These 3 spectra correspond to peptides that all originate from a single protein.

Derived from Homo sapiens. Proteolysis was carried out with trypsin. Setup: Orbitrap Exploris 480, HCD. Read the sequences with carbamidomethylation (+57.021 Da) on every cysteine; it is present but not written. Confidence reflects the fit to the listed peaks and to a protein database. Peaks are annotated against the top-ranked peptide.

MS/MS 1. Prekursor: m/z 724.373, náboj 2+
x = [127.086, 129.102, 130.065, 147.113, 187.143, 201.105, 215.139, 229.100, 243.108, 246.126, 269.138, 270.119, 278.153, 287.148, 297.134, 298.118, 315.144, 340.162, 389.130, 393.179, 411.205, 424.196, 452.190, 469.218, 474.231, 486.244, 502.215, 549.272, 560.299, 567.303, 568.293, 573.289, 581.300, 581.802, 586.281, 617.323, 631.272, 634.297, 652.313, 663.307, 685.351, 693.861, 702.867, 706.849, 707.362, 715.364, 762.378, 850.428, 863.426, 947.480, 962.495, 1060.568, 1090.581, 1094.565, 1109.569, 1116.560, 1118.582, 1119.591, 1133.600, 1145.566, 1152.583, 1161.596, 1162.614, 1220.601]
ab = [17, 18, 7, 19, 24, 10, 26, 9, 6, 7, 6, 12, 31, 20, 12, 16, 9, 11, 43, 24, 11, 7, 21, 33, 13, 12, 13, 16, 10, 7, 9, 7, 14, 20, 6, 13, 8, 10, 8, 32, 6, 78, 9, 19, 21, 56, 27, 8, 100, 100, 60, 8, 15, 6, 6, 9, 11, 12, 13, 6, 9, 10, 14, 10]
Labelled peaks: 129.102 -> y1-H2O+ | 147.113 -> y1+ | 278.153 -> y2+ | 287.148 -> a2+ | 297.134 -> b2-H2O+ | 298.118 -> b2-NH3+ | 315.144 -> b2+ | 393.179 -> y3+ | 469.218 -> b3-NH3+ | 486.244 -> b3+ | 549.272 -> y5+ | 567.303 -> y10++ | 663.307 -> y6+ | 715.364 -> precursor-H2O++ | 762.378 -> y7+ | 863.426 -> y8+ | 962.495 -> y9+ | 1116.560 -> y10-NH3+ | 1133.600 -> y10+ | 1152.583 -> b10-H2O+
Leading candidate: QWK(+43.01)VTVNGVDMK
How sure: probable, 90%

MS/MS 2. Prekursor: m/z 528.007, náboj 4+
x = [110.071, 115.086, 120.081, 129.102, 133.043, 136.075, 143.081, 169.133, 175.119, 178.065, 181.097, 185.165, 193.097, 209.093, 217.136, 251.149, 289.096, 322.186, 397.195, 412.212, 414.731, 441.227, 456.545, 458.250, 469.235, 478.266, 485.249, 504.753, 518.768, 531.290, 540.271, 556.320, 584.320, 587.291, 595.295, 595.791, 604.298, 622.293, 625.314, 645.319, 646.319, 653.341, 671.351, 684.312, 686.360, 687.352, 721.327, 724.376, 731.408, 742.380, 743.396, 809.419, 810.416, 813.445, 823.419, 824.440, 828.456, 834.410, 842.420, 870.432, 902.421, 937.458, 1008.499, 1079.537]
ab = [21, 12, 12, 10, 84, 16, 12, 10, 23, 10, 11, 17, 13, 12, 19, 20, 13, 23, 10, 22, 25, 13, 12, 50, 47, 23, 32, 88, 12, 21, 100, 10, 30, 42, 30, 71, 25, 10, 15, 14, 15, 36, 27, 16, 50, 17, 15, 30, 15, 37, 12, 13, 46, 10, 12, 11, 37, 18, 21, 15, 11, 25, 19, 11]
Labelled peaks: 110.071 -> H immonium | 115.086 -> internal-AA-CO | 133.043 -> C(cam) immonium | 136.075 -> Y immonium | 143.081 -> internal-AA | 175.119 -> y1+ | 251.149 -> b2+ | 289.096 -> internal-CQ | 322.186 -> b3+ | 412.212 -> y6++ | 441.227 -> y3-NH3+ | 456.545 -> y12+++ | 458.250 -> y3+ | 469.235 -> y8++ | 485.249 -> b4+ | 504.753 -> y9++ | 540.271 -> y10++ | 556.320 -> a5+ | 584.320 -> b5+ | 587.291 -> y4+ | 595.295 -> y11-H2O++ | 595.791 -> y11-NH3++ | 604.298 -> y11++ | 653.341 -> b6-H2O+ | 671.351 -> b6+ | 684.312 -> y12++ | 686.360 -> y5+ | 724.376 -> b7-H2O+ | 742.380 -> b7+ | 823.419 -> y6+ | 902.421 -> b8+ | 937.458 -> y8+ | 1008.499 -> y9+ | 1079.537 -> y10+
Leading candidate: IHAYVSACQAAGGHVEPWR
How sure: secure, 99%

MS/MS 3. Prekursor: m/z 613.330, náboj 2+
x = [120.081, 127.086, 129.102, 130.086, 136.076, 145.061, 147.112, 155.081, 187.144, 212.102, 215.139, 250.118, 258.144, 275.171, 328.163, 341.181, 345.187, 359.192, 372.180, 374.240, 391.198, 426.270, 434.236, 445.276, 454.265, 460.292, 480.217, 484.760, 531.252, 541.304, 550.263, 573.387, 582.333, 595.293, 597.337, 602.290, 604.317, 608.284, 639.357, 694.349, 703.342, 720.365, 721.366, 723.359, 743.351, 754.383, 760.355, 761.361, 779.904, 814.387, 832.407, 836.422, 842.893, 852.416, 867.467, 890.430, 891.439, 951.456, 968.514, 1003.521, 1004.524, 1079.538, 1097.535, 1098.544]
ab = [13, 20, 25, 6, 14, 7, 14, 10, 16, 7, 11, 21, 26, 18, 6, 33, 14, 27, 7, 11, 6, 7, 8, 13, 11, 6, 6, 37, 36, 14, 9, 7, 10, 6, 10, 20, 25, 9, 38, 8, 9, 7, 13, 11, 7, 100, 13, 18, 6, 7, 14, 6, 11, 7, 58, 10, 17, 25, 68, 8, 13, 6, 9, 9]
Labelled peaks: 129.102 -> y1-H2O+ | 130.086 -> y1-NH3+ | 145.061 -> b2+ | 147.112 -> y1+ | 187.144 -> internal-LT-CO | 215.139 -> internal-LT | 258.144 -> b3+ | 275.171 -> y3+ | 341.181 -> b4-H2O+ | 359.192 -> b4+ | 374.240 -> y4+ | 391.198 -> b8++ | 434.236 -> y9++ | 445.276 -> y5+ | 454.265 -> b5-H2O+ | 484.760 -> y10++ | 541.304 -> y11++ | 582.333 -> y6+ | 639.357 -> y7+ | 754.383 -> y8+ | 852.416 -> b9+ | 867.467 -> y9+ | 968.514 -> y10+ | 1079.538 -> b12+
Leading candidate: SGLTIDGHAVGAK
How sure: secure, 99%

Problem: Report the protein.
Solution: IgGFc-binding protein (FCGBP, Q9Y6R7).